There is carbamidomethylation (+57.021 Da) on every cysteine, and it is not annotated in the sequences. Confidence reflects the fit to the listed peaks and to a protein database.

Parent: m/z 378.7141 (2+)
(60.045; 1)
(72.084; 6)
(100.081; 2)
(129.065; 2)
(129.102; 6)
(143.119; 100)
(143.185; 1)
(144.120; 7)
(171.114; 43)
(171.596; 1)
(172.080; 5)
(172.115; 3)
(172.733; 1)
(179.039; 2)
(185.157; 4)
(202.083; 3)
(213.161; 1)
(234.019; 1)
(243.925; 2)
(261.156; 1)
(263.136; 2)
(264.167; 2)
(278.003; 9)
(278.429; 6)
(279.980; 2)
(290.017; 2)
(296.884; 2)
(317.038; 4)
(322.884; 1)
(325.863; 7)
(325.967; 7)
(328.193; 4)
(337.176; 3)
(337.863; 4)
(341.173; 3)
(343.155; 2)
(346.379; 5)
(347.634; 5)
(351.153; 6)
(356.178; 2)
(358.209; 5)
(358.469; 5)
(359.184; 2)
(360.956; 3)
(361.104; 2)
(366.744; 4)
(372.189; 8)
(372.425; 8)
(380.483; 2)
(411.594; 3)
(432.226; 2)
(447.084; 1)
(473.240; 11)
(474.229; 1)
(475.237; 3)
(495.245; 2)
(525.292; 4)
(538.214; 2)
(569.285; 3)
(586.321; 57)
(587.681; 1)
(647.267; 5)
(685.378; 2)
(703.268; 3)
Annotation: 358.209 = y3 +NPK | 473.240 = y4 +D | 586.321 = y5 +L | 685.378 = y6 +V | 171.114 = b2 +AV | 129.102 = y1-18 | 569.285 = y5-17 | 143.119 = a2 | 213.161 = int(VL) | 172.115 = b2+i
Call: AVLDNPK
Assignment confidence: strong, 90%
Elemental formula: C33H57N9O11
Calculated mass: 755.4178 Da
Precursor mass error: -5.4 ppm
Intensity explained: 57%
Backbone bonds with an ion: 4 of 6
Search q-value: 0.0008
From protein: glyceraldehyde-3-phosphate dehydrogenase (NAD(P)(+)) (phosphorylating) (gapA, I3R1S2)
Location: 36-42
Organism: Haloferax mediterranei
Measured neutral mass: 755.414 Da
Order not shown by the fragments: N5-K7

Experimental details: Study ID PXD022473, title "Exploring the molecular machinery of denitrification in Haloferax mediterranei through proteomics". Organism of origin: Haloferax mediterranei ATCC 33500. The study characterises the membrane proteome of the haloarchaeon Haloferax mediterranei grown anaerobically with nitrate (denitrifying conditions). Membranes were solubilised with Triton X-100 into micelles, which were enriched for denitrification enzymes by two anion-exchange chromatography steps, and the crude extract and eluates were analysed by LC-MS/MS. Conditions of this sample: strain: R-4 (ATCC 33500); material: membrane fraction (detergent micelles); genotype: wild type; treatment: anaerobic with 50 mM nitrate (denitrifying); time: 6 days anaerobic incubation; medium: 20% salt water with 0.5% yeast extract; extract: Triton X-100 solubilised membrane proteins; method: reversed-phase peptide LC, positive ESI QTOF, Auto MS/MS. The digesting enzyme was trypsin. Spectra were acquired by CID fragmentation.